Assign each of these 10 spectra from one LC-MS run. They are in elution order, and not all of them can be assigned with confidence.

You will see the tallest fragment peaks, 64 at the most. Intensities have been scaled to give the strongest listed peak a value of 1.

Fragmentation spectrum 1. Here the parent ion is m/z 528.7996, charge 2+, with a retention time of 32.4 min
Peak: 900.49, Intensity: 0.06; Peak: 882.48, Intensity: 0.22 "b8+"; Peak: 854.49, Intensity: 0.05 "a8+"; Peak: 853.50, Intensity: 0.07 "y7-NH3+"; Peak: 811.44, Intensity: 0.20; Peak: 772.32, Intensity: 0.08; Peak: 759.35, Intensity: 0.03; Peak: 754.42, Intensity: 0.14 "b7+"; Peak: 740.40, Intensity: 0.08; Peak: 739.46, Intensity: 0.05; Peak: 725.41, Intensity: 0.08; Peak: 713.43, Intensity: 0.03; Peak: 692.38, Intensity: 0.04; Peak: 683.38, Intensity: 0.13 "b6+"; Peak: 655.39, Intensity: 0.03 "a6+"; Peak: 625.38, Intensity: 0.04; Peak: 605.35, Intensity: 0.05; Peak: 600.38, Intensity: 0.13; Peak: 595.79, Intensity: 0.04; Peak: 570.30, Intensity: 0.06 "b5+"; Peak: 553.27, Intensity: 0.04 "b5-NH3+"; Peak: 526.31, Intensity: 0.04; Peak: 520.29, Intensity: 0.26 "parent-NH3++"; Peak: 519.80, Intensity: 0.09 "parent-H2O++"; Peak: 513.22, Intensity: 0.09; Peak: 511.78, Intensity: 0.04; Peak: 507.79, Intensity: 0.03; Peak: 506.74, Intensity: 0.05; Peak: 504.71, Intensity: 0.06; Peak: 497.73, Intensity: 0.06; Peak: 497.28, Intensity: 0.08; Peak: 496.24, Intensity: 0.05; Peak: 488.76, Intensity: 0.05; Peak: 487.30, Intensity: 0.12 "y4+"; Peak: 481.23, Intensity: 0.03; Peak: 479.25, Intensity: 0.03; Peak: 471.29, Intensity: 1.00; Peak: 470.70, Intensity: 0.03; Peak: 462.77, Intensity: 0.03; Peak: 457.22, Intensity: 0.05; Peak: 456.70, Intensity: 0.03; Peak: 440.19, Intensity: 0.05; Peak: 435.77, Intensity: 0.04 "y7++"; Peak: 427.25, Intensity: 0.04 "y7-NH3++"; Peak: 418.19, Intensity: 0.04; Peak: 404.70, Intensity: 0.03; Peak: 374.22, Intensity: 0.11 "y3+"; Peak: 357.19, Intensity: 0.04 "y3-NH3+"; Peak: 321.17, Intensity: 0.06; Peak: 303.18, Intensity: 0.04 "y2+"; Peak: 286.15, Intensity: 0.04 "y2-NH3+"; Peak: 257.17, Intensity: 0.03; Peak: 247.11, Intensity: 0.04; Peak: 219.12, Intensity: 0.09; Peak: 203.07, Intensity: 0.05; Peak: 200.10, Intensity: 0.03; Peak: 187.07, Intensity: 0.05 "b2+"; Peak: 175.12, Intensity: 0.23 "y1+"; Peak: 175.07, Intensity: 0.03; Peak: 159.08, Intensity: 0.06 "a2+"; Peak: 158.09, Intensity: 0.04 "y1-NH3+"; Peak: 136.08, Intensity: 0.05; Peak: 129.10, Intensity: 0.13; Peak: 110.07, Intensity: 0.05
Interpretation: ADRQVLAQR
Assignment confidence: fairly high, 95%
Monoisotopic mass: 1055.5836 Da
Error: +1.0 ppm
Backbone bonds with an ion: 5 of 8
Likely co-fragmented peptide: M[Oxidation]VADVHRTL (2+, m/z 529.28): b2+ (247.11) | y4+ (526.31) | y5+ (625.38) | y6+ (740.40) | y7+ (811.44)

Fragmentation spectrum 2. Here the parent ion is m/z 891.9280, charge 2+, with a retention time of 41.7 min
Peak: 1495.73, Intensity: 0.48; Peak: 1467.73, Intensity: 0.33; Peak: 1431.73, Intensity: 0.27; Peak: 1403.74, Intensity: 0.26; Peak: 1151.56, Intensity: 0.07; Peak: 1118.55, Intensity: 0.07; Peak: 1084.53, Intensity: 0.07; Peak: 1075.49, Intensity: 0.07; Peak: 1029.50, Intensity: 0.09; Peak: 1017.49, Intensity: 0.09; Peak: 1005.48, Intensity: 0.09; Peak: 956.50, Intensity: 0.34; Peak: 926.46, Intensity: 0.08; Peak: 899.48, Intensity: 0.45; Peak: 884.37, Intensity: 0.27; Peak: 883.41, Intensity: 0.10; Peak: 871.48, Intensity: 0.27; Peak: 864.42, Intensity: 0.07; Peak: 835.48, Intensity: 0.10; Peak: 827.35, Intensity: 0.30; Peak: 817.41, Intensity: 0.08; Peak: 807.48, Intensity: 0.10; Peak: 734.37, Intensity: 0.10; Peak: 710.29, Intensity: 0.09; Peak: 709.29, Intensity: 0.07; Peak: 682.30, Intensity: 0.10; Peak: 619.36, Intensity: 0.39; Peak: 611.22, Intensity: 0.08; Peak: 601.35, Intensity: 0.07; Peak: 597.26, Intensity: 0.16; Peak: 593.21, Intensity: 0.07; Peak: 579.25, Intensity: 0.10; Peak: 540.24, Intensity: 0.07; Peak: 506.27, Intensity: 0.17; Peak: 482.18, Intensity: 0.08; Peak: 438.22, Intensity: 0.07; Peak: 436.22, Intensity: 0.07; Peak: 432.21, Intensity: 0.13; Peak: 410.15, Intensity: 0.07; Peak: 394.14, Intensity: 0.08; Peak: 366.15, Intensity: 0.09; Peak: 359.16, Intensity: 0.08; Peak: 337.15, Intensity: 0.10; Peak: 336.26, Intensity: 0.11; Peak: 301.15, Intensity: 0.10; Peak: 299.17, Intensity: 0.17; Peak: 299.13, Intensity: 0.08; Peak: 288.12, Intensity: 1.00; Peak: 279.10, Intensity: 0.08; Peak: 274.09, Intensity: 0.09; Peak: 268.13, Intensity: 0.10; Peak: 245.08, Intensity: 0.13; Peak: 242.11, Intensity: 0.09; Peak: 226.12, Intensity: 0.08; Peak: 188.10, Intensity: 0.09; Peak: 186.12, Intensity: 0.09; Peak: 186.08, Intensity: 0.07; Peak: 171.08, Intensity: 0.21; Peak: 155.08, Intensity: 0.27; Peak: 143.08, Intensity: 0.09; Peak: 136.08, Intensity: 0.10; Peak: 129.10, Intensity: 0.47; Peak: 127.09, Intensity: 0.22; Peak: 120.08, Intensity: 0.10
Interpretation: no peptide assigned

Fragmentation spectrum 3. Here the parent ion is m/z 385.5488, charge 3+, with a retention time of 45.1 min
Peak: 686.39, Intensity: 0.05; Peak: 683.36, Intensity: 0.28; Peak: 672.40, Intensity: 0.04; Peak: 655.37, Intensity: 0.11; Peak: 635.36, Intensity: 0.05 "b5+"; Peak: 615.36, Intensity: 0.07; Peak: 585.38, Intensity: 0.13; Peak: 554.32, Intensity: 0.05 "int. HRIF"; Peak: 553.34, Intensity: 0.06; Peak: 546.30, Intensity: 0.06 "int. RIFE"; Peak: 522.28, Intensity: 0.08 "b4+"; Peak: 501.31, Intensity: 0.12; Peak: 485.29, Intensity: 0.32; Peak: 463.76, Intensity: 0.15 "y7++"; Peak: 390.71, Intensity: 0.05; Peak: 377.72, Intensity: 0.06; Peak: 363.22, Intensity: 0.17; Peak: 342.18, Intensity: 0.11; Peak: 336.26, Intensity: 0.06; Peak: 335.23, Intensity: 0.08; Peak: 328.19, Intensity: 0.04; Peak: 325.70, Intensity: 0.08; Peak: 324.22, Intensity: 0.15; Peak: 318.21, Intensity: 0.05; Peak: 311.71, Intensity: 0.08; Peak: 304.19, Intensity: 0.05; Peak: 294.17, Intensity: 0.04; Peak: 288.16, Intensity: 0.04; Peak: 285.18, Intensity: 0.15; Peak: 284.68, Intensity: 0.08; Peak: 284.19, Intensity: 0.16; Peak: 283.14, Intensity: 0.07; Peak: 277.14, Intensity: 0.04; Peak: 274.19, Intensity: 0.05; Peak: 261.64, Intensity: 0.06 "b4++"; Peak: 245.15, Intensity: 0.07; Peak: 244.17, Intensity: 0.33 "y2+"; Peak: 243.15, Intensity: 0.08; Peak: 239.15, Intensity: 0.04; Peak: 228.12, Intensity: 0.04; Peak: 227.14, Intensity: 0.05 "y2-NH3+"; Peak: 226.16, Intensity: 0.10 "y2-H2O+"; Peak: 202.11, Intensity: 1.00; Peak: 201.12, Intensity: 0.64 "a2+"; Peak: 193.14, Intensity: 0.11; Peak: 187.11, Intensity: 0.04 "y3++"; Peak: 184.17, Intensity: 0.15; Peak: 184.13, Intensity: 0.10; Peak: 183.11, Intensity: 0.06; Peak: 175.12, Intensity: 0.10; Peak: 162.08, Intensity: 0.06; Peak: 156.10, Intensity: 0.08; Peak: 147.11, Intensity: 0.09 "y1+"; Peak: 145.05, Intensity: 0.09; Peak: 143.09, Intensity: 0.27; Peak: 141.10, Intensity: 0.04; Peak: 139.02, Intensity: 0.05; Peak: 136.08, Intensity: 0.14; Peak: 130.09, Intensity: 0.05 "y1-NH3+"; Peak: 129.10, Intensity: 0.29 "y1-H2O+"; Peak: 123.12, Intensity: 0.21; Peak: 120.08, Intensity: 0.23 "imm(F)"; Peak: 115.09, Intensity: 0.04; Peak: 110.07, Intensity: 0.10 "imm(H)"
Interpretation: DLHRIFEPK
Assignment confidence: high, 98%
Monoisotopic mass: 1153.6244 Da
Error: +0.2 ppm
Backbone bonds with an ion: 6 of 8

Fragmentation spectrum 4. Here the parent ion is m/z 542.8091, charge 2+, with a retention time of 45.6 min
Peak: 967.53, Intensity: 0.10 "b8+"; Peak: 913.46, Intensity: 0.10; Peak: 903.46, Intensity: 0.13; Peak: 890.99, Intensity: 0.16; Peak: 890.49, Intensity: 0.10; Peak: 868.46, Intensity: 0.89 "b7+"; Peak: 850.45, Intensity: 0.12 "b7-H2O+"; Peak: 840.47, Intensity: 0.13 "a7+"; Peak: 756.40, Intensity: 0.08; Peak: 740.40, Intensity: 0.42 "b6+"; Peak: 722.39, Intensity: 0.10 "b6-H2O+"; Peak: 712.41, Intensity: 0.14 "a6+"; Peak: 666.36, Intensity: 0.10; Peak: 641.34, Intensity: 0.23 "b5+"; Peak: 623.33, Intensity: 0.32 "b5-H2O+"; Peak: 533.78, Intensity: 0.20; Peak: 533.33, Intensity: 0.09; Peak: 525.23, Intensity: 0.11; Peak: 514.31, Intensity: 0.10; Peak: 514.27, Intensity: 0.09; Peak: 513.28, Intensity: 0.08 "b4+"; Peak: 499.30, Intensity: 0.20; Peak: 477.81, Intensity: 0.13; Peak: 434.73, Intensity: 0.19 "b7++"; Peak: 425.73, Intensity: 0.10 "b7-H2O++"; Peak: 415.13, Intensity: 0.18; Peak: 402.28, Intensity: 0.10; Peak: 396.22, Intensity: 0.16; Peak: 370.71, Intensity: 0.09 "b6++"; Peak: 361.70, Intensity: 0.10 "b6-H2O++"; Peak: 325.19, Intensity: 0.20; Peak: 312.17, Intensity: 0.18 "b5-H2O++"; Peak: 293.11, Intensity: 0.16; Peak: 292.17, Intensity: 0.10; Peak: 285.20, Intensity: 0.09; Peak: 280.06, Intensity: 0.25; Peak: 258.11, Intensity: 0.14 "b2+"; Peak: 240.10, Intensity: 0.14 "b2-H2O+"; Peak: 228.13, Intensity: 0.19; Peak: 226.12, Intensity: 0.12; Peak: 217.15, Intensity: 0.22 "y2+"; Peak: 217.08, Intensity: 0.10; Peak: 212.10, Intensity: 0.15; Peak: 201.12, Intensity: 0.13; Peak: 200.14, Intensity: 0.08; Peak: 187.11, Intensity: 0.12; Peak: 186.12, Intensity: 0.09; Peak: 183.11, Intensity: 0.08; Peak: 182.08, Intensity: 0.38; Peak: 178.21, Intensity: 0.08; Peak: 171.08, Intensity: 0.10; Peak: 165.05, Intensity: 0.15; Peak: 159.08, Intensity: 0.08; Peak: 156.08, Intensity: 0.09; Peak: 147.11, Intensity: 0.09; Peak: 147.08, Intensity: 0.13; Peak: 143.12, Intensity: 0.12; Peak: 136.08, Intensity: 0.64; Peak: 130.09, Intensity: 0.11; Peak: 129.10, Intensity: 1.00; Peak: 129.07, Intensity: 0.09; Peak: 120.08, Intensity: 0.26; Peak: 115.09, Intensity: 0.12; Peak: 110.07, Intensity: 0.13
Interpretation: EQRVQVQVV
Assignment confidence: fairly high, 95%
Monoisotopic mass: 1083.6037 Da
Error: -0.0 ppm
Backbone bonds with an ion: 6 of 8

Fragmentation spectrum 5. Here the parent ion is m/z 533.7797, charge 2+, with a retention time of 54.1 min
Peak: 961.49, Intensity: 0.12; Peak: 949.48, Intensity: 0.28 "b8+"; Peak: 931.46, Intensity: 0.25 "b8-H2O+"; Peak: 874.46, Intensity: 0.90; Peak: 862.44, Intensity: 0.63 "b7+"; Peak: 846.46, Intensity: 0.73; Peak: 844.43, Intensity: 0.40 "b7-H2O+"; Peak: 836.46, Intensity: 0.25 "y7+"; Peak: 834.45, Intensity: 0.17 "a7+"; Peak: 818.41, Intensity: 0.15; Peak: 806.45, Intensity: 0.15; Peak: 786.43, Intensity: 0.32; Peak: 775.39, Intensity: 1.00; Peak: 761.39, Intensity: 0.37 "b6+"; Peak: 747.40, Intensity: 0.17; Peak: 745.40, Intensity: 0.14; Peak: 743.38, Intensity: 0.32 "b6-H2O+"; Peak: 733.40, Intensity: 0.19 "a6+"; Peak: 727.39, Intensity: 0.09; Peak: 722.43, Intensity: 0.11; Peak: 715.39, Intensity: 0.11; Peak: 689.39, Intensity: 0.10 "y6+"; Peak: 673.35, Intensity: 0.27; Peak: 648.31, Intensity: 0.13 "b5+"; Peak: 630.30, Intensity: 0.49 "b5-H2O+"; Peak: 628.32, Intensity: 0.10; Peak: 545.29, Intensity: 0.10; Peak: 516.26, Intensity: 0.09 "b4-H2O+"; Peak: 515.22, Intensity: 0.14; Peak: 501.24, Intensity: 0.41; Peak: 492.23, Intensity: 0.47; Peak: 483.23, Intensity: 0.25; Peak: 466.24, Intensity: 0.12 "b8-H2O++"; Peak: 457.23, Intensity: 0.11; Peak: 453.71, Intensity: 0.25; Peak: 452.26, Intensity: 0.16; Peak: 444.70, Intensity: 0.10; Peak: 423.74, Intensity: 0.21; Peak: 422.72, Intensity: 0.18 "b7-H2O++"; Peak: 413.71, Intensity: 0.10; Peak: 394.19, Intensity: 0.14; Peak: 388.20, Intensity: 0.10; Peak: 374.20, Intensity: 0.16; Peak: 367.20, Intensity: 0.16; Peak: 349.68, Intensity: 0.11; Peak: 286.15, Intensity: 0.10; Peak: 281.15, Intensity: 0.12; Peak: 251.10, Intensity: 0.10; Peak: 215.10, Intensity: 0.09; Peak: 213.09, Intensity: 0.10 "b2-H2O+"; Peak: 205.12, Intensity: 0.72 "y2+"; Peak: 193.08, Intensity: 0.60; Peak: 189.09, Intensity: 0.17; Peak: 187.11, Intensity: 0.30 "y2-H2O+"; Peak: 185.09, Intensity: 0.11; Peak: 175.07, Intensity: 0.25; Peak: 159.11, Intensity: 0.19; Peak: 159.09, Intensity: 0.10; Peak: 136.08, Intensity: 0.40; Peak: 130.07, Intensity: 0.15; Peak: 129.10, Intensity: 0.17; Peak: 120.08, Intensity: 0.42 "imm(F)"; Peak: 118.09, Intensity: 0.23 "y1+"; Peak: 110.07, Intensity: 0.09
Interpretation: ETFRNLTSV
Assignment confidence: high, 98%
Monoisotopic mass: 1065.5455 Da
Error: -0.6 ppm
Backbone bonds with an ion: 6 of 8

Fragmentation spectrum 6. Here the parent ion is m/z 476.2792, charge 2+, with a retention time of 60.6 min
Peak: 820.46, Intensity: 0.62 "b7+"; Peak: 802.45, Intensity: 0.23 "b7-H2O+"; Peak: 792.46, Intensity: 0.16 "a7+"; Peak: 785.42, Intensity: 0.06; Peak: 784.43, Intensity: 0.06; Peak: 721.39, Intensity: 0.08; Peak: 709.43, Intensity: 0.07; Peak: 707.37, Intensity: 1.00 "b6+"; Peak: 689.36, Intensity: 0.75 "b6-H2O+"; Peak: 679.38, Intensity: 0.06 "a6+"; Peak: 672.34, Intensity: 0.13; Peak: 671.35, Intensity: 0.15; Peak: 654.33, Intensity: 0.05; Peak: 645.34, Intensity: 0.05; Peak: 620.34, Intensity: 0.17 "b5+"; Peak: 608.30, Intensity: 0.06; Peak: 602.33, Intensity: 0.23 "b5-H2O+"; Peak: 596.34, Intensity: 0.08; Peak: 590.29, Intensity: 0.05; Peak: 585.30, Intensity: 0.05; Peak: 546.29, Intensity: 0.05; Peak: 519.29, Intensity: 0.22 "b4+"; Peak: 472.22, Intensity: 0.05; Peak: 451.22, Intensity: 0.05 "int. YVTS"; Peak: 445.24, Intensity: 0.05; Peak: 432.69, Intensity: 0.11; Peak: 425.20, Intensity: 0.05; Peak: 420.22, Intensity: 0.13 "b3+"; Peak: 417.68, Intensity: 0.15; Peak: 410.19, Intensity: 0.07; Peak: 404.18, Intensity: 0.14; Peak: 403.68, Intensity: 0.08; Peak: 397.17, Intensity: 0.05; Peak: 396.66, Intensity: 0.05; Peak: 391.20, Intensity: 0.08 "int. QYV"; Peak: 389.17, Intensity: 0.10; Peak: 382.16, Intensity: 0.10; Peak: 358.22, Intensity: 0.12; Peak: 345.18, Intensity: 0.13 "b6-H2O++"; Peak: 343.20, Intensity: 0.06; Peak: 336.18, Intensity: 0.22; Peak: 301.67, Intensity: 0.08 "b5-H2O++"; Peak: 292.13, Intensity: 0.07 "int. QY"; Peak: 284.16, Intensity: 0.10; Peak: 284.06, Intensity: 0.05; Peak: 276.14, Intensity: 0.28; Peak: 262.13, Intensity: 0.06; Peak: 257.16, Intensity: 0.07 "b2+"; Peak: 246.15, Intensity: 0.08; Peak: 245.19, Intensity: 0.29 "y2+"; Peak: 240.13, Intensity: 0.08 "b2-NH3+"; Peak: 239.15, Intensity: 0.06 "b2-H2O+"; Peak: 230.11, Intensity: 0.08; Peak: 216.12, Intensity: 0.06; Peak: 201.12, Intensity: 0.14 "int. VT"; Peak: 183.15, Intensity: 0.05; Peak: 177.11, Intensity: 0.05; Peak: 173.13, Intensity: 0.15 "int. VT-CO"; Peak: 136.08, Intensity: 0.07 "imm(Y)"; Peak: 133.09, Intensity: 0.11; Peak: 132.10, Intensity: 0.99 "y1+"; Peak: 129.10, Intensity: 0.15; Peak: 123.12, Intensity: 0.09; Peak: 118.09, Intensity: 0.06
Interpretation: KQYVTSLL
Assignment confidence: fairly high, 95%
Monoisotopic mass: 950.5437 Da
Error: +0.2 ppm
Backbone bonds with an ion: 6 of 7

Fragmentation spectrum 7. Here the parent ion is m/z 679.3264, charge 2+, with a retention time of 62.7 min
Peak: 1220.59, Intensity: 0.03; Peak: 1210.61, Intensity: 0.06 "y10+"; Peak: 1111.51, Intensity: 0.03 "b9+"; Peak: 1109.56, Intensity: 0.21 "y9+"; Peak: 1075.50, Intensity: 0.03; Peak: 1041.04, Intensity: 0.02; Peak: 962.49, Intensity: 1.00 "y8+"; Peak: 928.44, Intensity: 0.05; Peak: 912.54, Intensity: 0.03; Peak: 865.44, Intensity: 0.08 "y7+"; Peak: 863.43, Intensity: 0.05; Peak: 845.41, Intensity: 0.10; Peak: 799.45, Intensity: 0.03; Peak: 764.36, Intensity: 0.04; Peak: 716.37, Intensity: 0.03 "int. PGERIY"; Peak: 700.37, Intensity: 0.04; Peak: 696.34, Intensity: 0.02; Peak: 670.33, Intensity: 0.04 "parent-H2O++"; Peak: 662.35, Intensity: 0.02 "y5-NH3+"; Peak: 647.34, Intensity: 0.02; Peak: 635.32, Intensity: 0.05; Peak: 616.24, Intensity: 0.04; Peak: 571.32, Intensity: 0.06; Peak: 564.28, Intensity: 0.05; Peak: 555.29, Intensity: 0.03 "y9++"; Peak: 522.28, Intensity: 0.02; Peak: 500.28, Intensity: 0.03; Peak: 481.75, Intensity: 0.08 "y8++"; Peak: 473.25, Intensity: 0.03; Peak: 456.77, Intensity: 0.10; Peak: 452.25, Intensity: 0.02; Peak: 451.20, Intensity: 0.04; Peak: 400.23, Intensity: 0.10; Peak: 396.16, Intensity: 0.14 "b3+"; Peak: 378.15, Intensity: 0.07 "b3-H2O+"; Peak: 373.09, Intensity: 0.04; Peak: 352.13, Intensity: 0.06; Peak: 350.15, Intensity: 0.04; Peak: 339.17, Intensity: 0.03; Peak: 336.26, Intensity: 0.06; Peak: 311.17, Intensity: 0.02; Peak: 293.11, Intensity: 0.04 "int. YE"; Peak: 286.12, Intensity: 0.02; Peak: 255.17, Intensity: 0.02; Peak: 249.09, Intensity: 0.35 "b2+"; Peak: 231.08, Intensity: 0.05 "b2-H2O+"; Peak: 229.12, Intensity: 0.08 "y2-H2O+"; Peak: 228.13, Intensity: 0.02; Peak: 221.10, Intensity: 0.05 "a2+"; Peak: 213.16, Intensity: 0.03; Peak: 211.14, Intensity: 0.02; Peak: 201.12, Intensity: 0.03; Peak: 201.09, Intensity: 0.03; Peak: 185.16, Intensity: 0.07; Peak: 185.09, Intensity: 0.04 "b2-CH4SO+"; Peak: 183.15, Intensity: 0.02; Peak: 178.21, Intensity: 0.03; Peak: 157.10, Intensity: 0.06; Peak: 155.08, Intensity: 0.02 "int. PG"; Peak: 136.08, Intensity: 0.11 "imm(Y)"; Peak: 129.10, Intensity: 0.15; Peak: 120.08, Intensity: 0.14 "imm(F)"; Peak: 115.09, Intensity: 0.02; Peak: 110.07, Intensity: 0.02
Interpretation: M[Oxidation]TFPGERIYEV
Assignment confidence: fairly high, 95%
Monoisotopic mass: 1356.6384 Da
Error: -0.1 ppm
Backbone bonds with an ion: 5 of 10

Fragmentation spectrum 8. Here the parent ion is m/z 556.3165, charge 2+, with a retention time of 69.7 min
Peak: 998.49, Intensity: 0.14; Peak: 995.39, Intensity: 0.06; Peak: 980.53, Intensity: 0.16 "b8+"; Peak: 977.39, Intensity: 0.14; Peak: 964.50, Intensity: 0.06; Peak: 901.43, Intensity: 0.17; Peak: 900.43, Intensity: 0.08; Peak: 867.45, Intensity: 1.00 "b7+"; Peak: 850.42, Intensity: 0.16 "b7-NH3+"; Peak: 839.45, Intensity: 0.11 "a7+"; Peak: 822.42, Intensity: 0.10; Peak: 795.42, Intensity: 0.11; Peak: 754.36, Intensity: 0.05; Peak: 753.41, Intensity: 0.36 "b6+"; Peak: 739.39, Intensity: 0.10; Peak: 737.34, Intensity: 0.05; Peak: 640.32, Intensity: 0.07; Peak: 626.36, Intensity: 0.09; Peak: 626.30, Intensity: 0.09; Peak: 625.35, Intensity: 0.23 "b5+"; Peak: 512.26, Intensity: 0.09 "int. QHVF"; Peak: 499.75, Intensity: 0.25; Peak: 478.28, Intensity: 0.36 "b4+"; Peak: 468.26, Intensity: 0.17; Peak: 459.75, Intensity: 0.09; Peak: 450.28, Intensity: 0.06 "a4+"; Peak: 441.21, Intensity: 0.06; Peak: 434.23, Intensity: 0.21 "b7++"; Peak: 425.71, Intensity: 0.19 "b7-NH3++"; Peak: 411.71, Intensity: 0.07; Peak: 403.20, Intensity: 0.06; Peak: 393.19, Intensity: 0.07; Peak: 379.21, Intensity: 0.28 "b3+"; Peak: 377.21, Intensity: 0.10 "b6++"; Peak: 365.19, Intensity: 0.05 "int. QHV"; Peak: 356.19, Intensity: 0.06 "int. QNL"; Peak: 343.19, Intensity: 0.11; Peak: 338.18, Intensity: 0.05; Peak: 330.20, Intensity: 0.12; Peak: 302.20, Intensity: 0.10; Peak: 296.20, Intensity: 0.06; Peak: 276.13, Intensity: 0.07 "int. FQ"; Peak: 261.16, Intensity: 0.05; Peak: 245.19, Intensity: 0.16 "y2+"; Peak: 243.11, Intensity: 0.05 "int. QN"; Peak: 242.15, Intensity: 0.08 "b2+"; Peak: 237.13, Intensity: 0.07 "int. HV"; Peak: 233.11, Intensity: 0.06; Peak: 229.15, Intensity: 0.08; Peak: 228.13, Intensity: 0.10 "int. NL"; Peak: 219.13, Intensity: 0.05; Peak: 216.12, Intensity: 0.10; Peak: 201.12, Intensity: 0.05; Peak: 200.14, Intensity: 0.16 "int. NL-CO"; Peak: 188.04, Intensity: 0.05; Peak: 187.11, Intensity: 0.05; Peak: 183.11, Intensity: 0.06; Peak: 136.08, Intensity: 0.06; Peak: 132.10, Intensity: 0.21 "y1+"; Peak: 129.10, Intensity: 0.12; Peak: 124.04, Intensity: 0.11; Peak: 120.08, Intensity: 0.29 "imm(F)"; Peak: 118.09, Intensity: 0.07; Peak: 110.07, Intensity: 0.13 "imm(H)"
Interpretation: IQHVFQNLI
Assignment confidence: high, 98%
Monoisotopic mass: 1110.6186 Da
Error: -0.1 ppm
Backbone bonds with an ion: 7 of 8

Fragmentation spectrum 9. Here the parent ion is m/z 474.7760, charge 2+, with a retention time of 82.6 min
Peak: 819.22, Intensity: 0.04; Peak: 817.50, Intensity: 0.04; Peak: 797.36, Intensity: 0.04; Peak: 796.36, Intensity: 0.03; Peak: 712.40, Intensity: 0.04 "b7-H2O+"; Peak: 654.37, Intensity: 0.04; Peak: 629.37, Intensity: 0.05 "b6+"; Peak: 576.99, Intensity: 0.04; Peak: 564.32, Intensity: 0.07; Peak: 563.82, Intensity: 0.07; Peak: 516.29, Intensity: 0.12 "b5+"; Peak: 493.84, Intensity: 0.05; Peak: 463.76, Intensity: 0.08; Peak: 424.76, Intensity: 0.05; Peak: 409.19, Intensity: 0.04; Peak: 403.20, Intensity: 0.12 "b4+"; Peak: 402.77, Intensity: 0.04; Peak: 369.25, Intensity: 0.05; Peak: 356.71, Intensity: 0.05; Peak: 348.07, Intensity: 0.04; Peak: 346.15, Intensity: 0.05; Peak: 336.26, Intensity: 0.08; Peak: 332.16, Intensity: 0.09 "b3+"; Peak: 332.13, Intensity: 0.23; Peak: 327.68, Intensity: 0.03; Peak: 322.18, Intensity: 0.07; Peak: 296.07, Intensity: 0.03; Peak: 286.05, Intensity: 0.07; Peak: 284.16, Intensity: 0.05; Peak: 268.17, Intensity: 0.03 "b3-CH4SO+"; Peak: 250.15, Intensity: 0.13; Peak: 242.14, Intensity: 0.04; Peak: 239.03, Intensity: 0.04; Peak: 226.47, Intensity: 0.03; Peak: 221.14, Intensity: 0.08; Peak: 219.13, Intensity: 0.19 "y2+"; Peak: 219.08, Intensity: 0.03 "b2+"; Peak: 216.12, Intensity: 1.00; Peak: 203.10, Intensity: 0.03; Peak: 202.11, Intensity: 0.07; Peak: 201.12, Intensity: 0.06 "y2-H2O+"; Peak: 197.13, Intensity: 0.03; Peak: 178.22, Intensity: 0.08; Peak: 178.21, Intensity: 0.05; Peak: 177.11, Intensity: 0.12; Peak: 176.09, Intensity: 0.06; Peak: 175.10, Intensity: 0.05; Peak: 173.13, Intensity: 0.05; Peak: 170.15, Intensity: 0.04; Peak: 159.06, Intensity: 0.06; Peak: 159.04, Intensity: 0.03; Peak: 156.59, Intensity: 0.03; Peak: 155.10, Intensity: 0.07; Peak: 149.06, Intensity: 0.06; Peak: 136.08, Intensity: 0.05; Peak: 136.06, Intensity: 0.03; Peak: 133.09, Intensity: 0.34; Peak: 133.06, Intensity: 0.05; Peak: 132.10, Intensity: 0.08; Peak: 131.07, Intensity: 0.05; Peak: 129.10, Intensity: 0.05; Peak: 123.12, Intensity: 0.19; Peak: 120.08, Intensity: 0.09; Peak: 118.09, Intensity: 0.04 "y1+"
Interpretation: M[Oxidation]ALAILTTV
Assignment confidence: fairly high, 90%
Monoisotopic mass: 947.5362 Da
Error: +1.4 ppm
Backbone bonds with an ion: 7 of 8

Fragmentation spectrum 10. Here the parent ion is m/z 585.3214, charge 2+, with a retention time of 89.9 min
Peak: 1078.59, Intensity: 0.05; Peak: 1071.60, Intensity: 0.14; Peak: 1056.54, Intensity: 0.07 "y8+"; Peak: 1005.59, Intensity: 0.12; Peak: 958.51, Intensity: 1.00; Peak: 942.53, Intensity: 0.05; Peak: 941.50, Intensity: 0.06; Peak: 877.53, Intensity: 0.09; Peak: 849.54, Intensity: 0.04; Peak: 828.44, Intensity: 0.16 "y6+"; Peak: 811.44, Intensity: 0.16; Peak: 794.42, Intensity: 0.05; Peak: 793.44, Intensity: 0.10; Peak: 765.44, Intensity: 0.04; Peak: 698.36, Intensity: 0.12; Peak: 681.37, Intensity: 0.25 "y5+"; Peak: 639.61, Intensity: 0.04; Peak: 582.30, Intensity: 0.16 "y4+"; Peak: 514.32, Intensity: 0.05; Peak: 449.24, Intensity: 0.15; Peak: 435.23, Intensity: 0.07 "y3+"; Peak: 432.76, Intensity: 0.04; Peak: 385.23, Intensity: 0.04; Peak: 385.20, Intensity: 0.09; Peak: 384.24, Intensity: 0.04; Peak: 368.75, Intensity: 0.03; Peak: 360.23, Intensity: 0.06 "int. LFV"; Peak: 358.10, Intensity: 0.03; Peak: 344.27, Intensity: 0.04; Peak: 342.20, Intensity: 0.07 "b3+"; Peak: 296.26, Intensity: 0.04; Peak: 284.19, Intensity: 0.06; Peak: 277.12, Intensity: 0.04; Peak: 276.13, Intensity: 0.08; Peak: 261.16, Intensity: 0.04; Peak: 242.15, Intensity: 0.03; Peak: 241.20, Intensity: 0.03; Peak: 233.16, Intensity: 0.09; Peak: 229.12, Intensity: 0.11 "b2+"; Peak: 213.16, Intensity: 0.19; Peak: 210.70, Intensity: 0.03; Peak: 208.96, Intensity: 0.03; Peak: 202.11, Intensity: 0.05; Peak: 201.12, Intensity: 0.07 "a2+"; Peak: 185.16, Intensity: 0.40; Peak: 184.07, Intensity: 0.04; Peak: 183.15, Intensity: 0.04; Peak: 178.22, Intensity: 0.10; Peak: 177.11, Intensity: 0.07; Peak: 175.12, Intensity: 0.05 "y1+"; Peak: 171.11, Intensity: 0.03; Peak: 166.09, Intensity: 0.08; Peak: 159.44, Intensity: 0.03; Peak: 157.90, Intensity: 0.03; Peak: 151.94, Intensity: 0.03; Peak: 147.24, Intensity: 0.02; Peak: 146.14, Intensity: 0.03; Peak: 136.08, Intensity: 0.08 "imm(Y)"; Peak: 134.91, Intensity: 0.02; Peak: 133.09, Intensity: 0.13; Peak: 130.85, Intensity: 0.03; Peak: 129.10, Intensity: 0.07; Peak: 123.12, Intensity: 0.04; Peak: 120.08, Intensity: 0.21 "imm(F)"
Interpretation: LDLFVFPYR
Assignment confidence: high, 99%
Monoisotopic mass: 1168.6281 Da
Error: +0.1 ppm
Backbone bonds with an ion: 7 of 8

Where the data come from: The sample analysed here came from Homo sapiens. Sample details: extract: HLA-I bound peptides (immunoprecipitation). No protease step here; the peptides were measured undigested. Note that the data were acquired on Orbitrap Fusion Lumos with HCD fragmentation.